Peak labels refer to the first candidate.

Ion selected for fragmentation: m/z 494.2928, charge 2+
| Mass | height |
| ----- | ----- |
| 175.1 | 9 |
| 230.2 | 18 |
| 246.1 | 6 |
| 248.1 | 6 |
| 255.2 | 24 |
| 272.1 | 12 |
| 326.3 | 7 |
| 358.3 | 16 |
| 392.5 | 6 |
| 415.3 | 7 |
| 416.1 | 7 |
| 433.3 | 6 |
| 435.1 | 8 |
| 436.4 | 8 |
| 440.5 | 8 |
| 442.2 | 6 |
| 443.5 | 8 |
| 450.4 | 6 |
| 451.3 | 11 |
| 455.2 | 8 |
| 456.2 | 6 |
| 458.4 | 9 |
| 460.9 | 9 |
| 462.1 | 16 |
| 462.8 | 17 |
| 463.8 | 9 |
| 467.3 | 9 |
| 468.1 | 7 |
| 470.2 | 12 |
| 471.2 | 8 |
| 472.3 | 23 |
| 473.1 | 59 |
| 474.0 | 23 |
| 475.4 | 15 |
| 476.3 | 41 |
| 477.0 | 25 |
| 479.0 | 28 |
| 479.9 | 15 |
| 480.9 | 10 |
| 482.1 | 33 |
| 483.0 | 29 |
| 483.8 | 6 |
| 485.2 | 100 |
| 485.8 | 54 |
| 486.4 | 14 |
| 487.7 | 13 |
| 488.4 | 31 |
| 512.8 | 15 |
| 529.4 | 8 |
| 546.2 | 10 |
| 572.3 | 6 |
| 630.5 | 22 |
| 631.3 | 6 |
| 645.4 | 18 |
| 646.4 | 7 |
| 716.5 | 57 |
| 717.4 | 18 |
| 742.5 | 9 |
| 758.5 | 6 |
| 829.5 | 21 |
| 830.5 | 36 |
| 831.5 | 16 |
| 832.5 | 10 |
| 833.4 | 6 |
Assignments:
- prec-H2O 2+, 485.2
- b5, 716.5
- y2-NH3, 255.2
- y6, 630.5
- b4, 645.4
- b5 isotope, 717.4
- b1, 358.3
- y2, 272.1
- b3, 546.2
- y1, 175.1
- y3-NH3, 326.3
- b4 isotope, 646.4
- y6 isotope, 631.3
Proposed sequence: [TMT6plex]-QTSVAPR
Certainty: 98%
Next best: none in contention
Modified residues: a TMT 6/10/11-plex tag on the N-terminus | Formula: C39[13C]4H75N12[15N]O13 | Mass error: -0.1 ppm | Cleavages seen: 5 of 6 | Organism: Homo sapiens | Precursor neutral mass: 986.571 Da

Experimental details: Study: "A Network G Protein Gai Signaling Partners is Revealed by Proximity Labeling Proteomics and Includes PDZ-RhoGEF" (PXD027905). Source organism: Homo sapiens. enzyme=trypsin. Fragmentation: CID; instrument: Orbitrap Fusion. Fragment m/z values are accurate only to about 0.5.